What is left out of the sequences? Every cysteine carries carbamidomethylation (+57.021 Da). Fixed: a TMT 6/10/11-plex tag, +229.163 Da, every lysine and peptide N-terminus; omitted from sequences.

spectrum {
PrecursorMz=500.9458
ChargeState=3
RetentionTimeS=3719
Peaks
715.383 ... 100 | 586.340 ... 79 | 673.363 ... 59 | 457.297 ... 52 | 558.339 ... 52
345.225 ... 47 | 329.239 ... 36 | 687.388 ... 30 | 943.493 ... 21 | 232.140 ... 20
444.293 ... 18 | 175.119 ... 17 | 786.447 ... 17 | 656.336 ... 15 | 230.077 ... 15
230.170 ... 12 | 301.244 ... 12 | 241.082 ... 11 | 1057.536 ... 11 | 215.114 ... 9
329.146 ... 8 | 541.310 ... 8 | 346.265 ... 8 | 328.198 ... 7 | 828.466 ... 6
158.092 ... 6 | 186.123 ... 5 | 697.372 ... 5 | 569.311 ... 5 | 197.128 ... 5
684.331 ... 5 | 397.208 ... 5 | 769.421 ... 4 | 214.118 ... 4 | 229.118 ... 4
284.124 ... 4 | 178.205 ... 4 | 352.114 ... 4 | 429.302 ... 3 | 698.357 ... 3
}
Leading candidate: VQEEIDNVIGR [confident]
PTMs: only the fixed ones; Molecular formula: C61[13C]4H110N17[15N]O22; Calculated monoisotopic mass: 1499.8147 Da; Mass error: +0.6 ppm; Share of listed intensity explained: 94%; Bond coverage: 10 of 10; Observed mass: 1499.816 Da; Order not shown by the fragments: none
Identified fragments: 158.092 (y1-17), 175.119 (y1), 186.123 (int. NV-28), 214.118 (int. NV), 215.114 (y2-17), 229.118 (int. ID), 230.077 (int. DN), 230.170 (intact tag), 232.140 (y2), 301.244 (a1), 328.198 (y3-17), 329.146 (int. DNV), 329.239 (b1), 345.225 (y3), 429.302 (a2), 444.293 (y4), 457.297 (b2), 541.310 (y5-17), 558.339 (y5), 569.311 (b3-17), 586.340 (b3), 656.336 (y6-17), 673.363 (y6), 687.388 (a4), 697.372 (b4-18), 698.357 (b4-17), 715.383 (b4), 769.421 (y7-17), 786.447 (y7), 828.466 (b5), 943.493 (b6), 1057.536 (b7)

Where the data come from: The sample was sourced from Mus musculus. Sample details: run type: fraction series; material: liver; genotype: Hlcs floxed; time: 24 h fasted; tmt mix: eGFP-injected control and iCre-injected Hlcs liver knockout; fraction: 20. Proteolysis was carried out with trypsin. Which instrument and fragmentation? Orbitrap Fusion Lumos and HCD.